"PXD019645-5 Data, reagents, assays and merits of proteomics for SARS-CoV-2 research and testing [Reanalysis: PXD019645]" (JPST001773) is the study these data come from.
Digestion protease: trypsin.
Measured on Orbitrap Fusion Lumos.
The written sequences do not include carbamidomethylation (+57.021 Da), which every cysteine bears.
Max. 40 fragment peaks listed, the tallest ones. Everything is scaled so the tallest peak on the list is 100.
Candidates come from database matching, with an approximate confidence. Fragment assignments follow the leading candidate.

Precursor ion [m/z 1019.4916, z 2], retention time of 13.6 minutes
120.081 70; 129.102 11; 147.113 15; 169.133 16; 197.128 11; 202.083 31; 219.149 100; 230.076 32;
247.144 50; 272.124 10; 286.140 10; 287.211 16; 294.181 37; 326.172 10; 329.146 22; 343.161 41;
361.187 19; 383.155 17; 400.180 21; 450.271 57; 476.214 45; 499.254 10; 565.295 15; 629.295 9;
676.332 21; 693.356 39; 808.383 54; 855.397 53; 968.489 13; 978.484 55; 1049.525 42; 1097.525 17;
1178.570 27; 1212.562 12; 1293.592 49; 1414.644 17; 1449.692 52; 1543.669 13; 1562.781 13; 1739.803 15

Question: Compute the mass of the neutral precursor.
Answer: 2036.969 Da, found by subtracting 1.00728 from the m/z and multiplying the difference by 2.

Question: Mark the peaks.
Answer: y_1+ +K 147.113, y_2+ +F 294.181, y_4+ +GV 450.271, y_5+ +D 565.295, y_6+ +Q 693.356, y_7+ +D 808.383, y_9+ +GI 978.484, y_10+ +A 1049.525, y_11+ +E 1178.570, y_12+ +D 1293.592, y_14+ +GV 1449.692, y_15+ +L 1562.781, b_2+ +FV 247.144, b_3+ +N 361.187, b_4+ +D 476.214, y_1-H2O+ 129.102, y_6-NH3+ 676.332, b_6-NH3+ 629.295, a_2+ 219.149, internal ND-CO 202.083, internal ND 230.076, internal GVD 272.124, internal DLG 286.140, internal VND 329.146, internal NDL 343.161, internal NDLG 400.180, F immonium 120.081

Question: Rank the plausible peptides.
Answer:
1. FVNDLGVDEAGIDQDGVFK (confidence 0.99)

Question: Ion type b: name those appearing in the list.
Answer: b2, b3 and b4.